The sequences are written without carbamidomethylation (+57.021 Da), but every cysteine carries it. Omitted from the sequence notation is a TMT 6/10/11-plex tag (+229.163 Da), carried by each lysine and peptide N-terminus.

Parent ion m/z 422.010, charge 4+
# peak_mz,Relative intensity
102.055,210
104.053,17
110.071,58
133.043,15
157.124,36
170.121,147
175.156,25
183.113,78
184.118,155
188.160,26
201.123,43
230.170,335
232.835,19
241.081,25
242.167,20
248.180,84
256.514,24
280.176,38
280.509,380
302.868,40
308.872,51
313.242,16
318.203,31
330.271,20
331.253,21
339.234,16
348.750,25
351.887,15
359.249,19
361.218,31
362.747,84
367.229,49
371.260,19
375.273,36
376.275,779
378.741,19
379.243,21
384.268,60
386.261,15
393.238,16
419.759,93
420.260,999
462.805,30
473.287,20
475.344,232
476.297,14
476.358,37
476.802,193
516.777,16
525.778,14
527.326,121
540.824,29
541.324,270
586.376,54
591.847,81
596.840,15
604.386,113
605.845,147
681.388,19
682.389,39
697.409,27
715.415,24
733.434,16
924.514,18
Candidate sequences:
1. HKDLEEVK | 99%
Mods: only the fixed ones
Elemental formula: C67[13C]12H132N15[15N]3O21
Share of listed intensity explained: 74%
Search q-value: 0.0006
Protein: Apolipoprotein A-I (APOA1, P15497)
Protein's organism: Bos taurus
Precursor neutral mass: 1684.011 Da
Order not fixed by the main ion series: none
Peak annotations: 376.275 is y1 +K; 475.344 is y2 +V; 604.386 is y3 +E; 733.434 is y4 +E; 367.229 is b1 +H; 184.118 is b1^2; 362.747 is b2^2 +K; 242.167 is b2^3; 420.260 is b3^2 +D; 280.509 is b3^3; 476.802 is b4^2 +L; 318.203 is b4^3; 541.324 is b5^2 +E; 361.218 is b5^3; 605.845 is b6^2 +E; 359.249 is y1-17; 586.376 is y3-18; 715.415 is y4-18; 596.840 is b6-18^2; 339.234 is a1; 102.055 is imm(E); 110.071 is imm(H); 230.170 is whole tag

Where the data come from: Derived from Bos taurus. Sample conditions: material: serum. The digest was prepared with trypsin. The instrument was Q Exactive.